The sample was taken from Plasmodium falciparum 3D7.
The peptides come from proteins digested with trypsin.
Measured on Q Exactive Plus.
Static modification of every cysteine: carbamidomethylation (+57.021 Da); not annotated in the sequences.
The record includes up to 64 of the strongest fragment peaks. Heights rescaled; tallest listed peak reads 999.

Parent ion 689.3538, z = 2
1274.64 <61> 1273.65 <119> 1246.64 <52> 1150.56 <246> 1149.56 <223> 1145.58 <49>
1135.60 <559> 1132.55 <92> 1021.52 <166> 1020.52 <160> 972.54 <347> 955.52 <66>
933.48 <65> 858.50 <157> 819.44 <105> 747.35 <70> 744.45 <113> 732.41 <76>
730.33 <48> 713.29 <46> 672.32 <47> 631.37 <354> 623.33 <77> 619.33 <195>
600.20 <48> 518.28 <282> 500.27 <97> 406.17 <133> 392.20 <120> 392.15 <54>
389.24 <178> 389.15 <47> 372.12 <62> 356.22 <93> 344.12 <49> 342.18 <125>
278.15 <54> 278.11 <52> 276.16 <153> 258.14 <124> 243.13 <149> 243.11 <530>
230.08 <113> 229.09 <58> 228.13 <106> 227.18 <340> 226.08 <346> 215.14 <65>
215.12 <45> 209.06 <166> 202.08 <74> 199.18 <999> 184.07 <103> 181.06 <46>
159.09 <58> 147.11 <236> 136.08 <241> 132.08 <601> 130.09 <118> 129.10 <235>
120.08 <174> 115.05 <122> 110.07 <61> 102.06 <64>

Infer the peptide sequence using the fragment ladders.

At charge 2+, a precursor m/z of 689.3538 gives a neutral mass of 1376.693 Da.

y series (read from the C-terminus; start 19.018, water plus a proton):
y1 147.11: +128.09 = K
y2 276.16: +129.05 = E
y3 389.24: +113.08 = L/I
y4 518.28: +129.04 = E
y5 631.37: +113.09 = L/I
y6 744.45: +113.08 = L/I
y7 858.50: +114.05 = N
y8 972.54: +114.04 = N
y9 1135.60: +163.06 = Y
Gap between the last y ion and the whole peptide (MH+): 242.10 = perhaps N + Q (order unknown)

From the N-terminus, the b series, with one proton (1.007) as its origin:
b2 243.11: +242.10 = perhaps N + Q (order unknown)
b3 406.17: +163.06 = Y
b 747.35: +341.18 = a gap, not read here

Combined: {242.10}YNNLLELEK. These steps give only the mass of each gap. Each L may be isoleucine.

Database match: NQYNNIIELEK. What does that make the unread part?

The gap of 242.10 is NQ, calculated 242.102.
Total: 1376.694 Da calculated, 1376.693 Da from the precursor.

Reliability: secure
Peak assignments: 102.06 immonium E, 129.10 y1-H2O, 130.09 y1-NH3, 136.08 immonium Y, 147.11 y1, 199.18 internal II-CO, 215.12 a2, 215.14 internal IE-CO, 226.08 b2-NH3, 227.18 internal II, 228.13 internal NI, 229.09 internal NN, 243.11 b2, 243.13 internal IE, 258.14 y2-H2O, 276.16 y2, 278.11 internal YN, 342.18 internal NNI, 356.22 internal IIE, 389.15 b3-NH3, 389.24 y3, 392.15 internal YNN, 406.17 b3, 500.27 y4-H2O, 518.28 y4, 623.33 y10-H2O++, 631.37 y5, 744.45 y6, 747.35 b6, 858.50 y7, 955.52 y8-NH3, 972.54 y8, 1135.60 y9, 1246.64 y10-NH3